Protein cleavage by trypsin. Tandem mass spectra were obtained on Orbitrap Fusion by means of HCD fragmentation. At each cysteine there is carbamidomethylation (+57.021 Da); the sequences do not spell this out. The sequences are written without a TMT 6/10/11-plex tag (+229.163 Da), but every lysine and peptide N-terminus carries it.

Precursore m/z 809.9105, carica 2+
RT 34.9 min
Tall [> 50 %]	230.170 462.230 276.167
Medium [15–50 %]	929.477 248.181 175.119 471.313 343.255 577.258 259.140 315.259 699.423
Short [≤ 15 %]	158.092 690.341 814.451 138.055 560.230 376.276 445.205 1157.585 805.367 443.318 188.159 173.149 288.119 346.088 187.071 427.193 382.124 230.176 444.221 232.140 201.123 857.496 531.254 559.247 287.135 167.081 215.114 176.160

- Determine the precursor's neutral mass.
  1617.806 Da, found by subtracting 1.00728 from the m/z and multiplying the difference by 2.

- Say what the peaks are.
  158.092 is y1-NH3, 175.119 is y1, 187.071 is int GE, 230.170 is tag ion, 259.140 is y2-NH3, 276.167 is y2, 288.119 is int GET, 315.259 is a1, 343.255 is b1, 346.088 is int DDD, 443.318 is a2, 444.221 is y4-H2O, 445.205 is y4-NH3, 462.230 is y4, 471.313 is b2, 559.247 is y5-H2O, 560.230 is y5-NH3, 577.258 is y5, 690.341 is y6, 699.423 is b4, 805.367 is y7, 814.451 is b5, 929.477 is b6, 1157.585 is b8

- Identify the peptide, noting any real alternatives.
  1) LQLDDDIDGETR (99%)